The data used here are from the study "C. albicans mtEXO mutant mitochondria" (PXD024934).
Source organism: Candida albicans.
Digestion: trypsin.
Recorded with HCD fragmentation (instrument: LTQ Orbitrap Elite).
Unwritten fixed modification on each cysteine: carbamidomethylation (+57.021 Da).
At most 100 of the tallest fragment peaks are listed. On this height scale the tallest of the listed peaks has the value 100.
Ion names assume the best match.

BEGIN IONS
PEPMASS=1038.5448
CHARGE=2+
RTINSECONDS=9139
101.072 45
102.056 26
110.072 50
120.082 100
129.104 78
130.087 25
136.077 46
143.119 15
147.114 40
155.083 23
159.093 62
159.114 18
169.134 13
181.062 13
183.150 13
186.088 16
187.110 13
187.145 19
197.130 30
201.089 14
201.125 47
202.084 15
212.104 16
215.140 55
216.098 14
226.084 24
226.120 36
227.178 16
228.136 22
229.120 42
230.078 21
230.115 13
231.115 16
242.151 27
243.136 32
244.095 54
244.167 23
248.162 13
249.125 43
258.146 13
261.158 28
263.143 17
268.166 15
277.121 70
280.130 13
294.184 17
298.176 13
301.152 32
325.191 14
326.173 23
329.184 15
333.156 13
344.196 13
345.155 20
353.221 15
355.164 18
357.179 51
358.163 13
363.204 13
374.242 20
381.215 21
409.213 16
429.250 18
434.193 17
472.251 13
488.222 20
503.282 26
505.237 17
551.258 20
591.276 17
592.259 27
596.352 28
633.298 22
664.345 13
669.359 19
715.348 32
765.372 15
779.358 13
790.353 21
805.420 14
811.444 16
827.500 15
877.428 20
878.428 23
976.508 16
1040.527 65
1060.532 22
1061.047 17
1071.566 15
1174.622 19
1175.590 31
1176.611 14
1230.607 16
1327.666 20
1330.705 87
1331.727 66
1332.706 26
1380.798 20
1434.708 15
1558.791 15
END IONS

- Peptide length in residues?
  17 residues.

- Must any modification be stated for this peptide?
  The answer is no.

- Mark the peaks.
  y1 = 147.114, y2 = 261.158, y3 = 374.242, y4 = 503.282, y11 = 1330.705, y13 = 1558.791, b2 = 277.121, b5 = 633.298, y1-H2O = 129.104, y1-NH3 = 130.087, a1 = 102.056, a2 = 249.125, immonium Q = 101.072, immonium F = 120.082

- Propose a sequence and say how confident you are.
  EFIQDLPQFDNIIELNK (0.98)

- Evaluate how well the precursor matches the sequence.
  The error is +8.4 ppm relative to the theoretical m/z of 1038.5360.

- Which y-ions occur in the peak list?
  y1, y2, y3, y4, y11 and y13.

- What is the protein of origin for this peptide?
  Uncharacterized protein (CAALFM_C503300CA, A0A1D8PNM5), residues 375 to 391.

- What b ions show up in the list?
  b2 and b5.